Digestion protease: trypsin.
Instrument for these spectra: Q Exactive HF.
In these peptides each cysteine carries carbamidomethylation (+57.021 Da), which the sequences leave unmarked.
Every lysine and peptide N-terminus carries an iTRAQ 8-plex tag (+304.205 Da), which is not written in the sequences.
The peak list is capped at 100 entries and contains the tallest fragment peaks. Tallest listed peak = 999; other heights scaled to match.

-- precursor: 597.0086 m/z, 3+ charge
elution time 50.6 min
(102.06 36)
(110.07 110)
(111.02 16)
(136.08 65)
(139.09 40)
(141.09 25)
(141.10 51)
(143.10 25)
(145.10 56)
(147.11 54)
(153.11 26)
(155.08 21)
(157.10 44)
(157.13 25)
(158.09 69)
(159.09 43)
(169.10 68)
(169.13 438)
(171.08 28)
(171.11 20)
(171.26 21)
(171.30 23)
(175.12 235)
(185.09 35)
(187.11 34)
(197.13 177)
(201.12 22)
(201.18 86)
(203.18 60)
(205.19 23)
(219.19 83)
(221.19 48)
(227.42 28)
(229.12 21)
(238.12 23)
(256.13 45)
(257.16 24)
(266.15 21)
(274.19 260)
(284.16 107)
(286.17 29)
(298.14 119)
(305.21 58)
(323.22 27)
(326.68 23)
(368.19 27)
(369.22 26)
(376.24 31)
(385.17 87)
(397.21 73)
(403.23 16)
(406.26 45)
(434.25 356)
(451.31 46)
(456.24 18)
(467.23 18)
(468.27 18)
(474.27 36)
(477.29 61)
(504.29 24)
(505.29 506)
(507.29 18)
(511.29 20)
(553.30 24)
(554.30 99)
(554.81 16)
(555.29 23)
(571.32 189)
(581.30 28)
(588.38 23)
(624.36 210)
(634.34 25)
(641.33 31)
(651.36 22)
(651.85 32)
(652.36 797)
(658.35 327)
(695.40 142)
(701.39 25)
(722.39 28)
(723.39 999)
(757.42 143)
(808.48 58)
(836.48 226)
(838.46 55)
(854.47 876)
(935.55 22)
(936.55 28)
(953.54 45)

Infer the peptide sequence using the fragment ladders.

The precursor appears at m/z 597.0086 with charge 3+; its neutral mass is 1788.004 Da.

y ions: C-terminus first, starting mass water plus a proton (19.018):
y1 175.12: +156.10 = R
y2 274.19: +99.07 = V
y3 403.23: +129.04 = E
y4 474.27: +71.04 = A
y5 571.32: +97.05 = P
y6 658.35: +87.03 = S
y7 757.42: +99.07 = V
y8 854.47: +97.05 = P
y9 953.54: +99.07 = V
From: last y ion; to: whole peptide (MH+); difference: 835.47 = a gap that this step does not resolve

b series (read from the N-terminus; start 1.007, a proton):
b1 434.25: +433.24 = E with the terminal +304.21
b2 505.29: +71.04 = A
b3 652.36: +147.07 = F
b4 723.39: +71.03 = A
b5 836.48: +113.09 = L/I
b6 935.55: +99.07 = V

Peptide match EAFAIVPVSPAEVR; calc. mass 1788.009 Da. Caveat: nothing in these steps tells L from I.

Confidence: high
Fragment annotation: 723.39 -> b4 | 854.47 -> y8 | 652.36 -> b3 | 505.29 -> b2 | 169.13 -> int VP-CO | 434.25 -> b1 | 658.35 -> y6 | 274.19 -> y2 | 175.12 -> y1 | 836.48 -> b5 | 624.36 -> a3 | 571.32 -> y5 | 197.13 -> int VP | 757.42 -> y7 | 695.40 -> a4 | 298.14 -> int PAE | 284.16 -> int PVS | 554.30 -> y5-NH3 | 385.17 -> int SPAE | 397.21 -> int PAEV | 158.09 -> y1-NH3 | 169.10 -> int PA | 477.29 -> a2 | 305.21 -> whole tag | 141.10 -> int PA-CO | 953.54 -> y9 | 406.26 -> a1 | 256.13 -> int SPA | 157.10 -> int SP-CO | 474.27 -> y4 | 102.06 -> Imm-E | 185.09 -> int SP | 187.11 -> int VS | 641.33 -> y6-NH3 | 286.17 -> y5++ | 581.30 -> int PVSPAE | 634.34 -> b3-H2O | 257.16 -> y2-NH3 | 238.12 -> int SPA-H2O | 935.55 -> b6 | 229.12 -> y4-NH3++ | 266.15 -> int PVS-H2O | 468.27 -> y9-H2O++ | 403.23 -> y3